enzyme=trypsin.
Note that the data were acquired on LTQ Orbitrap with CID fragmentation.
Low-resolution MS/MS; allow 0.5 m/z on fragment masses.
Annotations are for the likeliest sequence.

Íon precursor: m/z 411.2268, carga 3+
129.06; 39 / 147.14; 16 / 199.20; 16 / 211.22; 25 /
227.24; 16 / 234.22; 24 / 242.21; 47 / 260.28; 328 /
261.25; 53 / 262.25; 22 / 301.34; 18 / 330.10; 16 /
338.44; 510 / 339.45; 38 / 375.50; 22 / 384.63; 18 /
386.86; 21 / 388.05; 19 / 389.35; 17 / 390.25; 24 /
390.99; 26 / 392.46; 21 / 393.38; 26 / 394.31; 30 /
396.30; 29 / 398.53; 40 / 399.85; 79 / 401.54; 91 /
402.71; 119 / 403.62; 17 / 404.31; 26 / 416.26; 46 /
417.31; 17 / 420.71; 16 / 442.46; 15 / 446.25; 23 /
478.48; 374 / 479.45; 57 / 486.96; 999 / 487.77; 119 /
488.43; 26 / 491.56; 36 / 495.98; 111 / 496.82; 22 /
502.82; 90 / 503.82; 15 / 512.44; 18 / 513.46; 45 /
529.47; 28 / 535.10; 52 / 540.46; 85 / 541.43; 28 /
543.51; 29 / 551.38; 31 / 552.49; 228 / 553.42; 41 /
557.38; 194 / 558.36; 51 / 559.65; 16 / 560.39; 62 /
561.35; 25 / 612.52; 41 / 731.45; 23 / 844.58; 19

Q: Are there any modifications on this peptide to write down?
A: No, none to report.

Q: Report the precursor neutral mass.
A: Taking the proton mass 1.00728 off the m/z and then multiplying by 3 gives 1230.659 Da.

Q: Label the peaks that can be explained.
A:
| m/z | ion |
|---|---|
| 260.28 | y2 +IK |
| 338.44 | y5^2+ +YHD |
| 495.98 | y8^2+ +SLD |
| 552.49 | y9^2+ +I |
| 557.38 | b5 |
| 486.96 | b8^2+ +YHD |
| 558.36 | b5 isotope |

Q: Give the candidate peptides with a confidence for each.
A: KISLDYHDIK
Posterior probability: 99%

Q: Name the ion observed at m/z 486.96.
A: m/z 486.96: b8^2+, the first 8 residues (KISLDYHD), charge 2+.